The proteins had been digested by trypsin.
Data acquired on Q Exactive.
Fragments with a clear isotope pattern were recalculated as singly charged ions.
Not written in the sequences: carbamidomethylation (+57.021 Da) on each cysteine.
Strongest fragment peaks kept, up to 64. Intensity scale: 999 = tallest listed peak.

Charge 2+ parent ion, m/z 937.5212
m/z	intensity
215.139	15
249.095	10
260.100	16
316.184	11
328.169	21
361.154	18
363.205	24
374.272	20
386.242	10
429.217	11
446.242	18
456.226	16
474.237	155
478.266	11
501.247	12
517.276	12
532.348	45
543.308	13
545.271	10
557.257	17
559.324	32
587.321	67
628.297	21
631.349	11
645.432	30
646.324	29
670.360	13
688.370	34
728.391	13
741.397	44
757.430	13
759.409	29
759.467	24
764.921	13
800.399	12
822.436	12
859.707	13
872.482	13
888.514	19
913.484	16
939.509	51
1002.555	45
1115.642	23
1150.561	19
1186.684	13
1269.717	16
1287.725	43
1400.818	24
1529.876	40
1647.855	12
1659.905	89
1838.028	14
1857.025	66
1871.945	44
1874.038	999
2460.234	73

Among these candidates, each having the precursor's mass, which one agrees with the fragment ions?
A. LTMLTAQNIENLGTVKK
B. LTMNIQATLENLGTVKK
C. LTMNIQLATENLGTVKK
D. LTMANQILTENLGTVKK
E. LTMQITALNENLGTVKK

E. The matched b and y ions number 10 for A, 7 for B, 7 for C, 7 for D and 17 for E.

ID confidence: very high
Fragment assignments: 215.139: b2+, 328.169: b3-H2O+, 361.154: TMQ internal, 374.272: y3+, 386.242: GTVK internal, 446.242: a4+, 456.226: b4-H2O+, 474.237: b4+, 532.348: y5+, 559.324: a5+, 587.321: b5+, 645.432: y6+, 670.360: b6-H2O+, 688.370: b6+, 741.397: b7-H2O+, 759.409: b7+, 759.467: y7+, 872.482: b8+, 888.514: y8+, 1002.555: y9+, 1115.642: y10+, 1186.684: y11+, 1269.717: y12-H2O+, 1287.725: y12+, 1400.818: y13+, 1659.905: y15+, 1874.038: precursor+